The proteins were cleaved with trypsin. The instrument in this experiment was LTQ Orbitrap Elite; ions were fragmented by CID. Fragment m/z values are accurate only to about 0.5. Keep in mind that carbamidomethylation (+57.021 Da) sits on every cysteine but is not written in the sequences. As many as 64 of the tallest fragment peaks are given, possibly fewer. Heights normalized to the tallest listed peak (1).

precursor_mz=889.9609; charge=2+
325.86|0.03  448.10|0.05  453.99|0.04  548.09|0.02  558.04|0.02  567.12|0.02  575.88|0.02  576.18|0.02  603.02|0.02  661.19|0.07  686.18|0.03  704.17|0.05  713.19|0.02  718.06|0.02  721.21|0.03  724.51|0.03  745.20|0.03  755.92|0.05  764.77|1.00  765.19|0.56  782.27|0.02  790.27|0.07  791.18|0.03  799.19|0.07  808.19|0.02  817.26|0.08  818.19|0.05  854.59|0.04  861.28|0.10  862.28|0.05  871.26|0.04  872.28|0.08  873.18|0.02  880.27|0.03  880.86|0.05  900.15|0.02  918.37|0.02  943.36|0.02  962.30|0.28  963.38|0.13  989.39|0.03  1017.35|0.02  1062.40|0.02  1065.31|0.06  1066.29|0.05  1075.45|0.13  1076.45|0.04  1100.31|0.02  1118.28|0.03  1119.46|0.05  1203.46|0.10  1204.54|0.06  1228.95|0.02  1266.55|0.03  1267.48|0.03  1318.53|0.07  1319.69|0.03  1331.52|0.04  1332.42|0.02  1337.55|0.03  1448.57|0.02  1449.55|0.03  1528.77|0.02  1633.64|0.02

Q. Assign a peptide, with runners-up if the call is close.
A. YSPLDQITAENVSTLK, near certain

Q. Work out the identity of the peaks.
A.
ion	m/z
y(4)	448.10
y(6)	661.19
y(7)	790.27
y(8)	861.28
y(9)	962.30
y(10)	1075.45
y(11)	1203.46
y(12)	1318.53
y(14)	1528.77
y(14)++	764.77
b(5)	576.18
b(6)	704.17
b(7)	817.26
b(8)	918.37
b(9)	989.39
b(10)	1118.28
b(12)	1331.52
b(5)-H2O	558.04
b(6)-H2O	686.18
b(7)-H2O	799.19
b(10)-H2O	1100.31
a(5)	548.09
parent-H2O++	880.86
y(7) isotope	791.18
b(7) isotope	818.19
y(8) isotope	862.28
y(9) isotope	963.38
y(10) isotope	1076.45
y(11) isotope	1204.54
y(12) isotope	1319.69
b(12) isotope	1332.42

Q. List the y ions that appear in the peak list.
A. y4, y6, y7, y8, y9, y10, y11, y12 and y14.

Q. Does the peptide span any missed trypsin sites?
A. Missed cleavages: none.

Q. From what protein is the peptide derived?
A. Glucose dehydrogenase (A4A59_36300, A0A154IQN6, Rhizobium leguminosarum), residues 178 to 193; number of other genes with the same peptide: 11.